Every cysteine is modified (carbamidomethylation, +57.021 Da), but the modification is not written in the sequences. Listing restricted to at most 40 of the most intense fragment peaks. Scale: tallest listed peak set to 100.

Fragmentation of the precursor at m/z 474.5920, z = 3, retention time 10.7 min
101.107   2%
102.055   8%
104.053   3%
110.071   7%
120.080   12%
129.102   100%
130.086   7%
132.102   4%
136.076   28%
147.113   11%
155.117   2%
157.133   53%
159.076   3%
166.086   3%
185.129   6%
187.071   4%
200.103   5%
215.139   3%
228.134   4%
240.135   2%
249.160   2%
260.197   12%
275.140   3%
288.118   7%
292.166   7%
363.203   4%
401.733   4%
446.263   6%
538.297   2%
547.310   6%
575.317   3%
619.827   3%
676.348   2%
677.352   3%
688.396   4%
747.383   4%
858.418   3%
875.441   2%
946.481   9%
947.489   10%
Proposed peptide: AIYKAQAETGEIK (0.99)
Mods: none | Theoretical neutral mass: 1420.7562 Da | Explained intensity: 82% | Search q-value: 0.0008 | Neutral mass: 1420.754 Da | Residues the ladder does not order: A1-I2, Y3-K4, G10-E11
Interpreted peaks: y(1)-18 129.102, a(2) 157.133, immonium Y 136.076, y(2) 260.197, y(1) 147.113, y(9)+i 947.489, y(9) 946.481, immonium E 102.055, int(YK) 292.166, y(1)-17 130.086, int(ETG) 288.118, b(2) 185.129, y(5) 547.310, y(4) 446.263, int(AQ) 200.103, y(7) 747.383, int(YKA) 363.203, int(GE) 187.071, int(TG) 159.076, y(8)-17 858.418, y(6) 676.348, immonium K 101.107, y(8) 875.441

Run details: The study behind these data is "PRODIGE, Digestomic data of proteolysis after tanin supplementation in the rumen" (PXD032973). In terms of species, the sample is from Medicago x varia. Was there a digestion step? No, the peptides were measured without protease treatment.